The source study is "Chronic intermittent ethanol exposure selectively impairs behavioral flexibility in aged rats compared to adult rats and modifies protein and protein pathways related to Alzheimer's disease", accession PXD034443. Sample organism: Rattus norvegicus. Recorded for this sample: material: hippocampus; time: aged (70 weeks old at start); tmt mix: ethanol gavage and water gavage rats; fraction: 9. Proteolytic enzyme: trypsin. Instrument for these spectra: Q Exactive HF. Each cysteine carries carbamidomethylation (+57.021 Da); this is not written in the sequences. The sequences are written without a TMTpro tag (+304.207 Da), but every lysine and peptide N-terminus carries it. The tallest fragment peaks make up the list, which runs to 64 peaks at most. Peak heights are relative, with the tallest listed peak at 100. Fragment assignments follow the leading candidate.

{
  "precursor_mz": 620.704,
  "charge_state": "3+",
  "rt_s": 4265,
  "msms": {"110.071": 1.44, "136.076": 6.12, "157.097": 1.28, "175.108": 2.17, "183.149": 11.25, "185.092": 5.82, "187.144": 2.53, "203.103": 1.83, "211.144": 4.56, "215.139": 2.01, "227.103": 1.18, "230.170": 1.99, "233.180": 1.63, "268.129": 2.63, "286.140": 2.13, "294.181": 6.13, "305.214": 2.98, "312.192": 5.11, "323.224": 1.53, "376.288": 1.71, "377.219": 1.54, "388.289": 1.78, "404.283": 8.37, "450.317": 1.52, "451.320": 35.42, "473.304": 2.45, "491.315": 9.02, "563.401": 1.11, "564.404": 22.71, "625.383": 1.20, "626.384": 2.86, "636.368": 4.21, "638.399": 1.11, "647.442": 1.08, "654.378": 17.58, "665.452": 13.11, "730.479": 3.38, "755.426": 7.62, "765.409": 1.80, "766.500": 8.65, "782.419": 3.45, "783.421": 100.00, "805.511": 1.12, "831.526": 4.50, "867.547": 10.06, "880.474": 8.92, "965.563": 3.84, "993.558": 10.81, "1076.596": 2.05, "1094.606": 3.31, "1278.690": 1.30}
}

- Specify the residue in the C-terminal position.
  It is lysine (K).

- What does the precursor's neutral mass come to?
  Computed: 1859.090 Da. Method: (m/z − 1.00728) × 3.

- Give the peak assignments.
  451.32 (y1), 564.40 (y2), 665.45 (y3), 766.50 (y4), 867.55 (y5), 404.28 (b1), 491.32 (b2), 654.38 (b3), 783.42 (b4), 880.47 (b5), 993.56 (b6), 1094.61 (b7), 647.44 (y3-H2O), 473.30 (b2-H2O), 636.37 (b3-H2O), 765.41 (b4-H2O), 1076.60 (b7-H2O), 1278.69 (b9-H2O), 376.29 (a1), 626.38 (a3), 755.43 (a4), 965.56 (a6), 175.11 (int. TT-CO), 183.15 (int. PI-CO), 185.09 (int. TT-H2O), 187.14 (int. IT-CO), 203.10 (int. TT), 211.14 (int. PI), 215.14 (int. IT), 227.10 (int. EP), 294.18 (int. PIT-H2O), 312.19 (int. PIT), 136.08 (Y immonium), 305.21 (cleaved tag)

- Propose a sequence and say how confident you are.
  VSYEPITTTLK, probability 99%

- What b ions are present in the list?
  b1, b2, b3, b4, b5, b6 and b7.

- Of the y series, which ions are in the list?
  y1, y2, y3, y4 and y5.